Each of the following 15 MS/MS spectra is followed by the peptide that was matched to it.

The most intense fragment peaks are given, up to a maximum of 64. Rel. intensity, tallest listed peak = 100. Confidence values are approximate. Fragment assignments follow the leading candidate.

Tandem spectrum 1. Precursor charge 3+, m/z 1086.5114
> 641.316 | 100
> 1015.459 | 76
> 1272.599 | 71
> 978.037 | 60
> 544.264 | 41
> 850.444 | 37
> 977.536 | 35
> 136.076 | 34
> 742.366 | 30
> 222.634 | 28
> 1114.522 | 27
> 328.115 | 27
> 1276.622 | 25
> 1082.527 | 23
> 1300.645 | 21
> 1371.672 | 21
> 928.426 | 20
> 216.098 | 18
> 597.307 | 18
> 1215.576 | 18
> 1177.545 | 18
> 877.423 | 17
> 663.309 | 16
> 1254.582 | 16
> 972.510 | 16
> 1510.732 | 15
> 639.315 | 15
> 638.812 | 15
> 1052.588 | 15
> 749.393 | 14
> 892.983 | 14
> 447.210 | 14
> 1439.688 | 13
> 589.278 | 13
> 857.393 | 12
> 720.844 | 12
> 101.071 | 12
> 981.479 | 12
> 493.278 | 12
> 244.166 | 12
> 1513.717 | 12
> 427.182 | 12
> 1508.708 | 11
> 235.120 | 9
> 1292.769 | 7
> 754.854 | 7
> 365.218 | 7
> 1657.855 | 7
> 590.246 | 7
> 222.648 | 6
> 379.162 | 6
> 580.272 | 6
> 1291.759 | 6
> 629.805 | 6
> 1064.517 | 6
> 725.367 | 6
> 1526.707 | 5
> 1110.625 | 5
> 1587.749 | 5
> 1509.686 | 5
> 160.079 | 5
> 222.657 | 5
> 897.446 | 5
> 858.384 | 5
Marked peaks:
y(4)	447.21
y(5)	544.26
y(6)	641.32
y(7)	742.37
y(8)	857.39
y(9)	928.43
y(10)	1015.46
y(11)	1114.52
y(12)	1215.58
y(13)	1272.60
y(14)	1371.67
b(6)	597.31
b(7)	725.37
b(9)	981.48
b(10)	1082.53
b(14)	1508.71
y(13)-H2O	1254.58
b(10)-H2O	1064.52
int. SQ	216.10
int. PH	235.12
int. PDD	328.12
int. PPGI	365.22
int. YSQ	379.16
int. PDDV	427.18
int. PPGIQ	493.28
int. PDDVY	590.25
imm. Q	101.07
imm. Y	136.08
Match: MTPPGIQQQTPDDVYSQVGTVSADTPPPHHG (99%)

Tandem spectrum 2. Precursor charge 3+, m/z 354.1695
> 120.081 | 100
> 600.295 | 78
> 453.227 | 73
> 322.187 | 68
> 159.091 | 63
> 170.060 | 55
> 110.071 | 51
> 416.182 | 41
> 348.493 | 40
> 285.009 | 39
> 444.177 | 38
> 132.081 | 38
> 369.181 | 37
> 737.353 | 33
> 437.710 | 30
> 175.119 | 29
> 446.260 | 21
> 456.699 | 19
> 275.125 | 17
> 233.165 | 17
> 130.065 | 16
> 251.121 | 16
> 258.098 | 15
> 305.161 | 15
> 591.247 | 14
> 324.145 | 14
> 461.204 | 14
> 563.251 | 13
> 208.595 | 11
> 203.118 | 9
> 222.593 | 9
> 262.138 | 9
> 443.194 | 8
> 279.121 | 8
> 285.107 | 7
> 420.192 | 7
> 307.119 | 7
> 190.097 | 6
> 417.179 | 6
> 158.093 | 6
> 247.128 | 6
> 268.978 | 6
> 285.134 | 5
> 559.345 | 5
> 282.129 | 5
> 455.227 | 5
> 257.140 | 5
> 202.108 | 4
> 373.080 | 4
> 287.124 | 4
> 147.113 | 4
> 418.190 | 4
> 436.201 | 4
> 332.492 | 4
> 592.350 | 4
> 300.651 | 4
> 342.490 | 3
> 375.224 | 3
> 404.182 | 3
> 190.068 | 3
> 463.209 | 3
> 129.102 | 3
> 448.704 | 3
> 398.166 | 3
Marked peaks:
y(1)	175.12
y(2)	322.19
y(3)	453.23
y(4)	600.30
y(4)²⁺	300.65
y(5)	737.35
y(5)²⁺	369.18
y(6)²⁺	437.71
b(2)	324.15
b(3)	461.20
y(1)-NH3	158.09
y(2)-NH3	305.16
y(3)-NH3	436.20
b(3)-H2O	443.19
parent-NH3³⁺	348.49
int. HH-CO	247.13
int. HF-CO	257.14
int. HH	275.13
int. HF	285.13
imm. H	110.07
imm. F	120.08
imm. W	159.09
Match: WHHFMFR (99%)

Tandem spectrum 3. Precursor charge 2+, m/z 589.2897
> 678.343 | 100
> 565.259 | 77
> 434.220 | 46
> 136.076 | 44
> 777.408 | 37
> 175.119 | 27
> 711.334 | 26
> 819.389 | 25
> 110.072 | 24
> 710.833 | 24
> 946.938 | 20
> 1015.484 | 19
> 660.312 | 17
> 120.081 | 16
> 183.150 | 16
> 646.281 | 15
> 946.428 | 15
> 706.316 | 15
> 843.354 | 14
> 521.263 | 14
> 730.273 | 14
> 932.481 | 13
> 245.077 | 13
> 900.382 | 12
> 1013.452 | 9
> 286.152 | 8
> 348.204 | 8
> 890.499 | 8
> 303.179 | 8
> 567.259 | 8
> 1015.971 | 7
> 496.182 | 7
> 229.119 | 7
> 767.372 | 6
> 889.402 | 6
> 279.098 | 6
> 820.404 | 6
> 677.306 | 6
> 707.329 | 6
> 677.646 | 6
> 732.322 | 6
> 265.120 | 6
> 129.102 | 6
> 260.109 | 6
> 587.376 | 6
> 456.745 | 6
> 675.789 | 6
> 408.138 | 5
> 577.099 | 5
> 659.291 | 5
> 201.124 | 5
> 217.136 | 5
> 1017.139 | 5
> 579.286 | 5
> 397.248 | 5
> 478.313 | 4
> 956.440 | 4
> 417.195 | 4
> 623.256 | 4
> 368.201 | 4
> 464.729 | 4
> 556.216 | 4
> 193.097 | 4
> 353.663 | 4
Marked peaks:
y(1)	175.12
y(2)	303.18
y(3)	434.22
y(4)	565.26
y(5)	678.34
y(6)	777.41
y(7)	890.50
y(2)-NH3	286.15
y(3)-NH3	417.20
Match: [+43.0058]-DELVLMMQR (99%)

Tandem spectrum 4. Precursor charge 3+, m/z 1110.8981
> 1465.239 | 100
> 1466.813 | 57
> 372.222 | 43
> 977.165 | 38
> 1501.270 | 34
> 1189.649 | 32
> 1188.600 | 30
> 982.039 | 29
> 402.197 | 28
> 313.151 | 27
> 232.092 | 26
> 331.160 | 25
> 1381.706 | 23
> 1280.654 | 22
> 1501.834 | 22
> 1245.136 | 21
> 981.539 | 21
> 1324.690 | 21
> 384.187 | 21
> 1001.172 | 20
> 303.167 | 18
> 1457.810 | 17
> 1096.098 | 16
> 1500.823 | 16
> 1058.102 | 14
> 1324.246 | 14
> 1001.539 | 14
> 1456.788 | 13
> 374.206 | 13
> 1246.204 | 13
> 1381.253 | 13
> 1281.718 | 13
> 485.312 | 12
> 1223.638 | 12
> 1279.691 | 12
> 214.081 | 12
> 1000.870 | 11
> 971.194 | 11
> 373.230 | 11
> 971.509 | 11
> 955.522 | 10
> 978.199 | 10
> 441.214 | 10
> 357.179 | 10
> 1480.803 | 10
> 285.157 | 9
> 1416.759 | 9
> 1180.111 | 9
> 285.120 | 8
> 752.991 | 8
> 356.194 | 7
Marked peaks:
y(4)	372.22
y(5)	485.31
y(22)²⁺	1188.60
y(23)²⁺	1245.14
y(24)²⁺	1280.65
y(28)²⁺	1465.24
b(3)	232.09
b(4)	331.16
b(5)	402.20
b(3)-H2O	214.08
b(4)-H2O	313.15
b(5)-H2O	384.19
a(4)	303.17
Match: SGSVAPANSALGQTQPSDQDTLVQRAEHIPAGK (90%)

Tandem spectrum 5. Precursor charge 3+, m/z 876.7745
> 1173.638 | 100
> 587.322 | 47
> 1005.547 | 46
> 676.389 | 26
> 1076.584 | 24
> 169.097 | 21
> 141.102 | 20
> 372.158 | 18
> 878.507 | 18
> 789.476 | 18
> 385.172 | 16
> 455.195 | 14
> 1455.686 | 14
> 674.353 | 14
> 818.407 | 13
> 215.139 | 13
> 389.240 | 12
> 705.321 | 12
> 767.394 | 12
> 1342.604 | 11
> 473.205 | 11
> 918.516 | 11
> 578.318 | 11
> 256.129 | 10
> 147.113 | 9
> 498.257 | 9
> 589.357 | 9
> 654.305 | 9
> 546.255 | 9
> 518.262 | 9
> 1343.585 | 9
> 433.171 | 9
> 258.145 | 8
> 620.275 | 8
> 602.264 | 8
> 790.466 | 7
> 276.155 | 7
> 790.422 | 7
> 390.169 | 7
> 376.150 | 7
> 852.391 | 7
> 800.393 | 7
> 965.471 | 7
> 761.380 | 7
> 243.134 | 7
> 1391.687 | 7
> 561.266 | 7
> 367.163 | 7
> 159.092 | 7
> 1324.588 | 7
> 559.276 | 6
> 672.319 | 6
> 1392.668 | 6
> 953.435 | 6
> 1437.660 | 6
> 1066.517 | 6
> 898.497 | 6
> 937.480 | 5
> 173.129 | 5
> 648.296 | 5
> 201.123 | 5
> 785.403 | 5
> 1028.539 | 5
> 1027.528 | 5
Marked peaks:
y(1)	147.11
y(2)	276.16
y(3)	389.24
y(5)	589.36
y(6)	676.39
y(7)	789.48
y(8)	918.52
y(9)	1005.55
y(10)	1076.58
y(11)	1173.64
y(11)²⁺	587.32
b(2)	243.13
b(3)	390.17
b(12)	1342.60
b(13)	1455.69
y(2)-H2O	258.15
y(11)-H2O²⁺	578.32
b(3)-H2O	372.16
b(4)-H2O	473.21
b(5)-H2O	620.28
b(12)-H2O	1324.59
b(13)-CH4SO	1391.69
a(2)	215.14
int. PA-CO	141.10
int. PA	169.10
int. IS-CO	173.13
int. IS	201.12
int. PAS	256.13
int. PYD	376.15
int. PASE	385.17
int. PYDG	433.17
int. PASEI	498.26
int. PYDGI	546.26
Match: ELM[+15.9949]TFGSKPYDGIPASEISSILEK (99%)

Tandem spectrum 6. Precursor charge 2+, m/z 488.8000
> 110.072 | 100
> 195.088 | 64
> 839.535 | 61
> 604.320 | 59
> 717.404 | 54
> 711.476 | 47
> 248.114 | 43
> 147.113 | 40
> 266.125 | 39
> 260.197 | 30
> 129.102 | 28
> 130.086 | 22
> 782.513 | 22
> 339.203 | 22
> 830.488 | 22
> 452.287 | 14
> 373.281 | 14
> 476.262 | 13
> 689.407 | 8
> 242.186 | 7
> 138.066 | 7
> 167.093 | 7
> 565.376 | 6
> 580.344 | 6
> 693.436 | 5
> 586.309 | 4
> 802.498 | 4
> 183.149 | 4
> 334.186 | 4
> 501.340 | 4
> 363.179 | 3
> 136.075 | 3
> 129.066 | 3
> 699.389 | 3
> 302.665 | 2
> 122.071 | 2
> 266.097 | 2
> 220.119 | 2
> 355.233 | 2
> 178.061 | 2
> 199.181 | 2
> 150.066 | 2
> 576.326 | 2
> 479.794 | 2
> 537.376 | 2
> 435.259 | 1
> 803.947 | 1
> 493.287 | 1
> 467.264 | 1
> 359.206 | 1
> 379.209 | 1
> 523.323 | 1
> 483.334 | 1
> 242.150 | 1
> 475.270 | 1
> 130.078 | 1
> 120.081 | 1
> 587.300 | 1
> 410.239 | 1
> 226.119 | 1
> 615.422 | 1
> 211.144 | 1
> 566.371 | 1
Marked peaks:
y(1)	147.11
y(2)	260.20
y(3)	373.28
y(4)	501.34
y(6)	711.48
y(7)	782.51
y(8)	839.54
b(2)	195.09
b(3)	266.13
b(4)	363.18
b(5)	476.26
b(6)	604.32
b(6)²⁺	302.67
b(7)	717.40
b(7)²⁺	359.21
b(8)	830.49
y(1)-H2O	129.10
y(1)-NH3	130.09
y(2)-H2O	242.19
b(3)-H2O	248.11
b(6)-H2O	586.31
b(6)-NH3	587.30
b(7)-H2O	699.39
a(2)	167.09
a(6)	576.33
a(7)	689.41
a(8)	802.50
parent-H2O²⁺	479.79
int. GA	129.07
int. PL-CO	183.15
int. PL	211.14
int. GAP	226.12
int. LQ	242.15
int. PLQ	339.20
int. LQL	355.23
int. APLQ	410.24
int. PLQL	452.29
imm. H	110.07
Match: HGAPLQLLK (99%)

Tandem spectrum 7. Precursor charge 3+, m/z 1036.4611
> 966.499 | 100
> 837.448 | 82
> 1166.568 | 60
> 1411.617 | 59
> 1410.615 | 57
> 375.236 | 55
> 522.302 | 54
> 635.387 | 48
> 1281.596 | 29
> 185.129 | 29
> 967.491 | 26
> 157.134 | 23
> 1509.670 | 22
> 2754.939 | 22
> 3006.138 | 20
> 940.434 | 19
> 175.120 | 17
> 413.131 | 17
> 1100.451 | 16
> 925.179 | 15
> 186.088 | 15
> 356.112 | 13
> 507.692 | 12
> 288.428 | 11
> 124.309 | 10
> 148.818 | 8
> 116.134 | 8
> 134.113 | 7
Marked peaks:
y(1)	175.12
y(3)	375.24
y(4)	522.30
y(5)	635.39
y(7)	837.45
y(8)	966.50
y(10)	1166.57
y(11)	1281.60
y(12)	1410.62
int. GQ	186.09
y(12) 13C	1411.62
Match: [+42.0106]-LVLDC[+57.0215]HYPEDEVGQEDEAESDIFSIR (90%)

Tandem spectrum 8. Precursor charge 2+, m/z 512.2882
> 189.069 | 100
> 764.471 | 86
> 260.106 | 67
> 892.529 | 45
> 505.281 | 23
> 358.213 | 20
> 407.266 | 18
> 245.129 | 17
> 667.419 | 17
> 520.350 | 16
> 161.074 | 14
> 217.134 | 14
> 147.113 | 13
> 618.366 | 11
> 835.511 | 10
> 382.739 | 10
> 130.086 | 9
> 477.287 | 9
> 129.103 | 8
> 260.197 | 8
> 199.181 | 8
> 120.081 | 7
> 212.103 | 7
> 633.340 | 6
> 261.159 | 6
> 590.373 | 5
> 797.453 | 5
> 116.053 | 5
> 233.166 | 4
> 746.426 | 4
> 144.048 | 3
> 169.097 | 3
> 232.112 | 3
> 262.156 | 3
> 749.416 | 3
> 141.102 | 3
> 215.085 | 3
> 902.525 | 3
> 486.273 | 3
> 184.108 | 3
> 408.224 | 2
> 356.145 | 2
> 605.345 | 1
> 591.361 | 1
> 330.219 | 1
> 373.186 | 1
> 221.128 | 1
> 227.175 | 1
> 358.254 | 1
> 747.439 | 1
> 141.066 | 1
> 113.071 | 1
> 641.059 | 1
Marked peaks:
y(1)	147.11
y(2)	260.20
y(3)	407.27
y(4)	520.35
y(5)	667.42
y(6)	764.47
y(6)²⁺	382.74
y(7)	835.51
y(8)	892.53
b(2)	189.07
b(3)	260.11
y(1)-H2O	129.10
y(1)-NH3	130.09
y(6)-NH3	747.44
a(2)	161.07
a(3)	232.11
int. AP-CO	141.10
int. AP	169.10
int. PF-CO	217.13
int. FI-CO	233.17
int. PF	245.13
int. FI	261.16
int. PFI	358.21
int. GAPF	373.19
int. PFIF	505.28
int. PFIFI	618.37
imm. F	120.08
Match: MGAPFIFIK (99%)

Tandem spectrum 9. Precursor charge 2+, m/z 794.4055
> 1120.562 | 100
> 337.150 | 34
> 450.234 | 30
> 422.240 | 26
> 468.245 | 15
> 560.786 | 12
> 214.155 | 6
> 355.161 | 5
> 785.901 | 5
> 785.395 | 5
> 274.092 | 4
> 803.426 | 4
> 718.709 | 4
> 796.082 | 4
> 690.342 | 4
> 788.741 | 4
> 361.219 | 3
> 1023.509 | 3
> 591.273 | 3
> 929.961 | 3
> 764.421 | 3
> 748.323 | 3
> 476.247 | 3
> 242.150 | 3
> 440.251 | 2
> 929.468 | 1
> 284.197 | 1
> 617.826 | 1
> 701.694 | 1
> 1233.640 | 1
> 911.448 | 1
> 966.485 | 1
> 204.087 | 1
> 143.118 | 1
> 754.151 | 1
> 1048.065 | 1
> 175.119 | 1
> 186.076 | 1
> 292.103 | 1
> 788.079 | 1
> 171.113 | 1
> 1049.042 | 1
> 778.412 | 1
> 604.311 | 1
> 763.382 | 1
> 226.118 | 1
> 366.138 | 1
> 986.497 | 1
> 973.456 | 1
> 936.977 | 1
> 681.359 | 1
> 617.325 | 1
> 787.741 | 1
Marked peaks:
y(1)	175.12
y(3)	361.22
y(4)	476.25
y(5)	591.27
y(6)	690.34
y(7)	803.43
y(8)	966.49
y(9)	1023.51
y(10)	1120.56
y(10)²⁺	560.79
y(11)	1233.64
y(11)²⁺	617.33
y(12)²⁺	681.36
b(3)	355.16
b(4)	468.25
b(3)-H2O	337.15
b(4)-H2O	450.23
b(6)-H2O	604.31
a(4)	440.25
int. QI-CO	214.16
int. PQ	226.12
int. QI	242.15
y(11)²⁺ 13C	617.83
Match: EPQIPGYIVDDSVR (99%)

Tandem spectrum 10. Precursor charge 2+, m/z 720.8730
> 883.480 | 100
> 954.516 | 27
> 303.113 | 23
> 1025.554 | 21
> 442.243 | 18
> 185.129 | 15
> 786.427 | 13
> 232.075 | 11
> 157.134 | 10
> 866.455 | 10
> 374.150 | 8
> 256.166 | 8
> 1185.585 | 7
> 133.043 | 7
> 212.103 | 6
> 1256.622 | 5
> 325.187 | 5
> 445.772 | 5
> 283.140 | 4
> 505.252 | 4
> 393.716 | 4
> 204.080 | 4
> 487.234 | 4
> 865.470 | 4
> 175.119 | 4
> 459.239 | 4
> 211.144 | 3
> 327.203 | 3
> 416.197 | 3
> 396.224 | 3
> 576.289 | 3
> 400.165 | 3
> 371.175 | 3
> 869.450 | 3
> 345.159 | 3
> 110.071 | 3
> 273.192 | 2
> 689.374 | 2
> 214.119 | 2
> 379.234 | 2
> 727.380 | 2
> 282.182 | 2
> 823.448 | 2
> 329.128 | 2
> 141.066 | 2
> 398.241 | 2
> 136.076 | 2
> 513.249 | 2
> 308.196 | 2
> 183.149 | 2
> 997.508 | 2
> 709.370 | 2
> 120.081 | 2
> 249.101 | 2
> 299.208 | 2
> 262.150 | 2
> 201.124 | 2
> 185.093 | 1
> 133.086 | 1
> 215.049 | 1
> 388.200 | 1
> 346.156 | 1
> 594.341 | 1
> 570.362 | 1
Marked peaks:
y(1)	175.12
y(2)	262.15
y(4)	505.25
y(5)	576.29
y(6)	689.37
y(7)	786.43
y(7)²⁺	393.72
y(8)	883.48
y(8)²⁺	442.24
y(9)	954.52
y(10)	1025.55
y(11)	1185.59
y(12)	1256.62
b(2)	185.13
b(3)	256.17
b(4)	416.20
b(5)	487.23
y(8)-NH3	866.46
a(2)	157.13
a(4)	388.20
a(5)	459.24
int. PL-CO	183.15
int. AC[+57.0215]-CO	204.08
int. PL	211.14
int. AC[+57.0215]	232.08
int. PLA	282.18
int. AC[+57.0215]A	303.11
int. PPL	308.20
int. LAC[+57.0215]	345.16
int. AC[+57.0215]AA	374.15
int. APPL	379.23
int. C[+57.0215]AAP	400.17
imm. C(cam)	133.04
Match: ALAC[+57.0215]AAPPLAGWSR (99%)

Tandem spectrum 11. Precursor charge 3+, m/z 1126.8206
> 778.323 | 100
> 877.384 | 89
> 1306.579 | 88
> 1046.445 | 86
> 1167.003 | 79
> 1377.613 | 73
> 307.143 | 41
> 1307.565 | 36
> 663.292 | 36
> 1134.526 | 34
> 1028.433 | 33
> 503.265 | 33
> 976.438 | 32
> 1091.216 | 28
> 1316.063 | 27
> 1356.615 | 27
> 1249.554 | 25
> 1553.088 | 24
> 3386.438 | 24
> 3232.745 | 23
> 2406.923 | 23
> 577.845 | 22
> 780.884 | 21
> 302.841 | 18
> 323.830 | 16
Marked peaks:
y(2)	307.14
y(4)	503.27
y(5)	663.29
y(6)	778.32
y(7)	877.38
y(10)	1134.53
y(11)	1249.55
y(12)	1306.58
y(13)	1377.61
y(25)²⁺	1167.00
b(11)	1046.45
b(15)	1356.62
b(11)-H2O	1028.43
Match: SAC[+57.0215]SAC[+57.0215]LGPAAPAAANSSGDGGAAGDGTVVDC[+57.0215]PVC[+57.0215]K (90%)

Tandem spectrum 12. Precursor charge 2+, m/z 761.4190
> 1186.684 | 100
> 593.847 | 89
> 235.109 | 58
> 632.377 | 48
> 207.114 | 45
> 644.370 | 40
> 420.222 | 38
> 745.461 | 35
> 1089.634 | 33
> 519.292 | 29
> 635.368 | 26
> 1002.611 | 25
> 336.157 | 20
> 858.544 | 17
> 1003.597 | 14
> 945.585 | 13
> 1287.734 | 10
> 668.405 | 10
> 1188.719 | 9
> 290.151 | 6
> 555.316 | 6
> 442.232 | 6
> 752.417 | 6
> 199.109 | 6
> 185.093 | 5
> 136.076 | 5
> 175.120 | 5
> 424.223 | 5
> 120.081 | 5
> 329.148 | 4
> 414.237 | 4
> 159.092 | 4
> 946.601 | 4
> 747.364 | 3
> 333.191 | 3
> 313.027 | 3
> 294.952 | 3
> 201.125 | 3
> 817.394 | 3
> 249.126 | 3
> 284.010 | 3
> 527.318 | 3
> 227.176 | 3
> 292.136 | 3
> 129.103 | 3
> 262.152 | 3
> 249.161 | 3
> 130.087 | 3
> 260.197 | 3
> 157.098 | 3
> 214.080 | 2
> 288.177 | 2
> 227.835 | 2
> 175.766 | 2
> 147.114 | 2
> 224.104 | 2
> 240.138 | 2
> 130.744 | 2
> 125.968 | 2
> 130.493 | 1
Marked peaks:
y(1)	175.12
y(2)	262.15
y(3)	333.19
y(4)	420.22
y(5)	519.29
y(6)	632.38
y(7)	745.46
y(8)	858.54
y(9)	945.59
y(11)	1089.63
y(12)	1186.68
y(12)²⁺	593.85
y(13)	1287.73
y(13)²⁺	644.37
b(2)	235.11
b(3)	336.16
y(13)-H2O²⁺	635.37
a(2)	207.11
parent-H2O²⁺	752.42
int. PS-CO	157.10
int. PS	185.09
int. TP	199.11
int. SL	201.13
int. LI	227.18
int. FT	249.13
int. PSGS	329.15
int. PSGSL	442.23
int. PSGSLI	555.32
imm. F	120.08
Match: SFTPSGSLILVSASR (99%)

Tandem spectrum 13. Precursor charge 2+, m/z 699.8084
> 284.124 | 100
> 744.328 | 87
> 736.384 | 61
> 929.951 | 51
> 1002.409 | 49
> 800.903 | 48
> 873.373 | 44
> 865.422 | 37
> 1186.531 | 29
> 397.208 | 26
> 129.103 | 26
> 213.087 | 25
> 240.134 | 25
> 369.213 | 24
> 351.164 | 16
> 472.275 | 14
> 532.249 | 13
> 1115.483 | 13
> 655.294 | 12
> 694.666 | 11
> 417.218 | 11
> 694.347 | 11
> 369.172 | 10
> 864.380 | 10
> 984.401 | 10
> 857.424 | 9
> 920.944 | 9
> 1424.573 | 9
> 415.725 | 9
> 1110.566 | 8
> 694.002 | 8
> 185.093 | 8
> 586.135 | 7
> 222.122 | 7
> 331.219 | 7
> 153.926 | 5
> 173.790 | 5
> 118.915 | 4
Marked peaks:
y(3)	417.22
y(4)	532.25
y(6)	744.33
y(7)	873.37
y(8)	1002.41
y(9)	1115.48
y(10)	1186.53
b(2)	213.09
b(3)	284.12
b(4)	397.21
b(6)	655.29
y(8)-H2O	984.40
a(2)	185.09
a(4)	369.21
Match: PDALEEPDDQNR (99%)

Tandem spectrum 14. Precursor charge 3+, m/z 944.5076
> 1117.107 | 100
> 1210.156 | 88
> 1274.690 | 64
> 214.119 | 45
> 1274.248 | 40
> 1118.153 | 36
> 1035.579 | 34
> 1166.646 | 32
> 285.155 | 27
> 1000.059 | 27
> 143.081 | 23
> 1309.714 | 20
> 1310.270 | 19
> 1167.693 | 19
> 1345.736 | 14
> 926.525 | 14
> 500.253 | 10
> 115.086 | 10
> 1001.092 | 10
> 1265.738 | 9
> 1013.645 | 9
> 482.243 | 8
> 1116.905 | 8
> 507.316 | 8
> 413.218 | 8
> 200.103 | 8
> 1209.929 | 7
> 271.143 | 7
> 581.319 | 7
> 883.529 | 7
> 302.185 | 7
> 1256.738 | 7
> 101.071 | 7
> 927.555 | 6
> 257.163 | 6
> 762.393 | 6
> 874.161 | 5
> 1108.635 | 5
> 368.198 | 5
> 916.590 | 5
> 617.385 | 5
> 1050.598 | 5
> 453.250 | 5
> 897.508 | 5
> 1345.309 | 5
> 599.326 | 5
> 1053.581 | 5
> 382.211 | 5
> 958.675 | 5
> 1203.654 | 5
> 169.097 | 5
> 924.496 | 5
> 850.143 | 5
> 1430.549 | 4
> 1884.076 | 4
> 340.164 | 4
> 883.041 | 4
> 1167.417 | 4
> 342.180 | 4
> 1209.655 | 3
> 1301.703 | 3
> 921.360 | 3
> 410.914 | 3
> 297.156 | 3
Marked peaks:
y(10)²⁺	507.32
y(19)²⁺	926.53
y(20)²⁺	1000.06
y(21)²⁺	1035.58
y(22)²⁺	1117.11
y(23)²⁺	1166.65
y(24)²⁺	1210.16
y(26)²⁺	1309.71
b(2)	143.08
b(3)	214.12
b(4)	285.16
b(5)	413.22
b(6)	500.25
b(7)	599.33
b(8)	762.39
b(6)-H2O	482.24
a(2)	115.09
a(4)	257.16
int. AQ	200.10
int. AAQ	271.14
int. AAAQ	342.18
imm. Q	101.07
Match: AAAAQSVYAFSARPLAGGEPVSLGSLRGK (90%)

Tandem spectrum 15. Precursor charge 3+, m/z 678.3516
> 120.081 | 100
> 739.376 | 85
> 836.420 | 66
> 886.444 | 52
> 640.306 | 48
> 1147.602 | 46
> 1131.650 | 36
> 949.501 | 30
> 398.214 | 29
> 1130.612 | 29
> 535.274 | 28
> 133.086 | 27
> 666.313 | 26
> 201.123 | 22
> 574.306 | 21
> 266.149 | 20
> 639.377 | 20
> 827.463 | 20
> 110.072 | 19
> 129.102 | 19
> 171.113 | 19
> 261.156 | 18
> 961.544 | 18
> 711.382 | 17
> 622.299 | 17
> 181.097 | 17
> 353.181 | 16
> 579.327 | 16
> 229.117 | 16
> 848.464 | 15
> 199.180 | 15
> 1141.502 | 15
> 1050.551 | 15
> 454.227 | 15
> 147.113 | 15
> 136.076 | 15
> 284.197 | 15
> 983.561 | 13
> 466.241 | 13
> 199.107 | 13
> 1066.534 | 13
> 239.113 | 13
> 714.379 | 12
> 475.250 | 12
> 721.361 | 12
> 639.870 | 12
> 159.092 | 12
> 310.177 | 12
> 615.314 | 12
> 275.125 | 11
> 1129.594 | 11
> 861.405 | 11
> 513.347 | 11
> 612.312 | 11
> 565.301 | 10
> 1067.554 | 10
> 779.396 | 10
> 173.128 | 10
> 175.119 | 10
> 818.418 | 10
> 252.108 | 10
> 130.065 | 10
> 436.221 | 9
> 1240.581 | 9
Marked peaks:
y(1)	147.11
y(2)	261.16
y(3)	398.21
y(4)	535.27
y(5)	666.31
y(6)	779.40
y(7)	836.42
y(8)	949.50
y(8)²⁺	475.25
y(9)	1050.55
y(10)	1147.60
y(10)²⁺	574.31
b(3)	266.15
b(4)	353.18
b(5)	454.23
b(6)	640.31
b(7)	739.38
b(8)	886.44
b(15)²⁺	818.42
y(1)-H2O	129.10
y(10)-H2O	1129.59
y(10)-H2O²⁺	565.30
b(5)-H2O	436.22
b(6)-H2O	622.30
b(7)-H2O	721.36
b(10)-H2O	1066.53
a(6)	612.31
a(7)	711.38
int. LG	171.11
int. PT-H2O	181.10
int. PT	199.11
int. HN	252.11
int. HH	275.13
int. LGI	284.20
imm. H	110.07
imm. F	120.08
imm. W	159.09
Match: PPASTWVFPTLGIMHHNK (99%)

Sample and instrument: The origin of the sample is Homo sapiens. Fragmentation was carried out by HCD.